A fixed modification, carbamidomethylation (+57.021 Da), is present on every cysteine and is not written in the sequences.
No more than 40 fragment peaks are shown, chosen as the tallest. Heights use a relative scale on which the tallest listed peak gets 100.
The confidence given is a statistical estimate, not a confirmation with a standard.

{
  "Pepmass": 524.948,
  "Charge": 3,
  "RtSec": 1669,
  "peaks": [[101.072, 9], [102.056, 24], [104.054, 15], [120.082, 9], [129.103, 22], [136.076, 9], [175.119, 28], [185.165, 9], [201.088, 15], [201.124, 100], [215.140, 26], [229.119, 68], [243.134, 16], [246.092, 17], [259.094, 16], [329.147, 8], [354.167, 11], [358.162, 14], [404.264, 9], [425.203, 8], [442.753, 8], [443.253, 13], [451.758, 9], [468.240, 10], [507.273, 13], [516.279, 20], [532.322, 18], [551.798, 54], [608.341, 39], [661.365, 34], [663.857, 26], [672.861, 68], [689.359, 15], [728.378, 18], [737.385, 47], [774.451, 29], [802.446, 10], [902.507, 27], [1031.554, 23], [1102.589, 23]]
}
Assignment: VEELAEQLEQTKR [near certain]
PTMs: none; Molecular formula: C66H113N19O25; Monoisotopic mass: 1571.8155 Da; Share of listed intensity explained: 84%; Cleavages seen: 11 of 12; Source protein: Myosin-9 (MYH9, P35579); Order not shown by the fragments: T11-K12
Fragment annotation: 101.072 = immonium Q, 102.056 = immonium E, 175.119 = y1, 201.088 = int(AE), 201.124 = a2, 215.140 = int(EL-CO), 229.119 = b2, 243.134 = int(EL), 259.094 = int(EE), 329.147 = int(AEQ), 358.162 = b3, 404.264 = y3, 442.753 = y7-H2O^2, 451.758 = y7^2, 507.273 = y8-H2O^2, 516.279 = y8^2, 532.322 = y4, 551.798 = y9^2, 608.341 = y10^2, 661.365 = y5, 663.857 = y11-H2O^2, 672.861 = y11^2, 728.378 = y12-H2O^2, 737.385 = y12^2, 774.451 = y6, 902.507 = y7, 1031.554 = y8, 1102.589 = y9

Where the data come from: The sample under study is from Homo sapiens. Sample details: strain: HUVEC; material: endothelial cell lysate immunoprecipitate; treatment: VEGF; time: 30 min; extract: control IP (mouse IgG); method: nanoLC-MS/MS Q Exactive, label-free DDA. The spectra were recorded with HCD fragmentation.